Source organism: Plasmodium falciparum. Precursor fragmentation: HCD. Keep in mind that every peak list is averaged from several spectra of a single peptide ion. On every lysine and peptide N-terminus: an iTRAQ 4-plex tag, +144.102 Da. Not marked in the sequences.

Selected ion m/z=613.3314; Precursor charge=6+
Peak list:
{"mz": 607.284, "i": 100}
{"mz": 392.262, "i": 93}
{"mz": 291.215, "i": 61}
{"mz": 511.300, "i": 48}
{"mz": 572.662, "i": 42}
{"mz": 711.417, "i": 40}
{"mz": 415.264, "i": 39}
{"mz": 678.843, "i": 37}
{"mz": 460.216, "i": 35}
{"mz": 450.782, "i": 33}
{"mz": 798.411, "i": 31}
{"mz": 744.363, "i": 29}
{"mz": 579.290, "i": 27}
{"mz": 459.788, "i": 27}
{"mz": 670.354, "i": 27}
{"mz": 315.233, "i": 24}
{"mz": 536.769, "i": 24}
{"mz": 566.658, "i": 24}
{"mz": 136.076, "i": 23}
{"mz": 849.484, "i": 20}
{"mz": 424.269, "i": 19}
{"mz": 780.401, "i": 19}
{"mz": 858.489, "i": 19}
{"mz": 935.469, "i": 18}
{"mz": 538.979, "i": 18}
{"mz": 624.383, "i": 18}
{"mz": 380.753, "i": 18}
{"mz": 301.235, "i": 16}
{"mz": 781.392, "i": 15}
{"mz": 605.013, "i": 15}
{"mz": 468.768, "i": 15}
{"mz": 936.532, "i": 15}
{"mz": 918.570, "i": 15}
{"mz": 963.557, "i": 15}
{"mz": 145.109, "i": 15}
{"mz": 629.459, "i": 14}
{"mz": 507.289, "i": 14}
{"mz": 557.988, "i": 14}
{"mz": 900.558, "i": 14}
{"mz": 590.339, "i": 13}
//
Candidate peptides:
#1 KVIMSAPPKDDTPIYVMGINHHQYDTK, 99%
Modifications: only the fixed ones; Theoretical neutral mass: 3673.9448 Da; Bond coverage: 17 of 26; Order not fixed by the main ion series: K1-I3, P7-D11, Y15-V16, G18-N20
Ions assigned: {"immonium Y": 136.076, "intact tag": 145.109, "y1": 291.215, "b3^2": 315.233, "b4^2": 380.753, "y2": 392.262, "b5-H2O^2": 415.264, "b5^2": 424.269, "b6-H2O^2": 450.782, "b6^2": 459.788, "y3": 507.289, "y7^2": 536.769, "b11^3": 538.979, "b12^3": 572.662, "b13^3": 605.013, "b3": 629.459, "y4": 670.354, "y10^2": 678.843, "y11^2": 744.363, "y5-H2O": 780.401, "y5-NH3": 781.392, "y5": 798.411, "b12-H2O^2": 849.484, "b12^2": 858.489, "b6-H2O": 900.558, "b6": 918.570, "y6": 935.469, "b14^2": 963.557}